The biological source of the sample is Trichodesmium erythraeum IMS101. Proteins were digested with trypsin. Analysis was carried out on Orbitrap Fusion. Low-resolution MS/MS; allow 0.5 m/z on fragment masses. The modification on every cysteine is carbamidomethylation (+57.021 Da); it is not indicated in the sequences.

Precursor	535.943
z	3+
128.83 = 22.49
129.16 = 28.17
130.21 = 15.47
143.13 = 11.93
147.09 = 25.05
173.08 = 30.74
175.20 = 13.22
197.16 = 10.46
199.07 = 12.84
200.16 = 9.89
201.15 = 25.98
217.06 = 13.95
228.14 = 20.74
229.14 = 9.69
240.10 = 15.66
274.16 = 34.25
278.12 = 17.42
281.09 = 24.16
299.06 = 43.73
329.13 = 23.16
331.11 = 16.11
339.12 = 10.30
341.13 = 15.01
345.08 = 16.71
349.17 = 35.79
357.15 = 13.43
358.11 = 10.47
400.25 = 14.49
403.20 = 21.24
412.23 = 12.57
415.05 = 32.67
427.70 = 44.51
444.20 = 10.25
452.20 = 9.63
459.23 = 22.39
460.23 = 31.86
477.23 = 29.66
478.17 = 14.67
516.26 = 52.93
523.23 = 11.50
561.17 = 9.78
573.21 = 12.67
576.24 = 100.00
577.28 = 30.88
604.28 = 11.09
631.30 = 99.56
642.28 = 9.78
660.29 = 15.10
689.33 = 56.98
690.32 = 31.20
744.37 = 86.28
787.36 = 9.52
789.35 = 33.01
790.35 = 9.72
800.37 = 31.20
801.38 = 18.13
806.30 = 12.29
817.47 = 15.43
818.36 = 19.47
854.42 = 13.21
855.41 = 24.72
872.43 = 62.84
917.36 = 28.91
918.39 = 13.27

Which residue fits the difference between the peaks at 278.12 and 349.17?
It works out to 71.05, which fits alanine (A) (residue mass 71.04).

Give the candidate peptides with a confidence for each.
* VKESESEQIVQAMK | 99%

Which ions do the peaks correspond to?
147.09 → y(1)+
175.20 → y(3)++
228.14 → b(2)+
278.12 → y(2)+
329.13 → a(3)+
331.11 → y(3)-H2O+ or b(6)++
349.17 → y(3)+
357.15 → b(3)+
444.20 → b(4)+
459.23 → b(8)++ or y(4)-H2O+
460.23 → y(4)-NH3+
477.23 → y(4)+
573.21 → b(5)+
576.24 → y(5)+
577.28 → y(5)+ isotope
642.28 → b(6)-H2O+
660.29 → b(6)+
689.33 → y(6)+
690.32 → y(6)+ isotope
789.35 → b(7)+
790.35 → b(7)+ isotope
817.47 → y(7)+
917.36 → b(8)+
918.39 → b(8)+ isotope

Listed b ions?
b2, b3, b4, b5, b6, b7 and b8.

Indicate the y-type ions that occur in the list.
y1, y2, y3, y4, y5, y6 and y7.

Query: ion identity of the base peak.
The peak at m/z 576.24 is assigned to y(5)+, which represents the last 5 residues (VQAMK), charge 1+.

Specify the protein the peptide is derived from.
Peptidase S9, prolyl oligopeptidase active site region (Tery_2052, Q113N1), residues 560 to 573.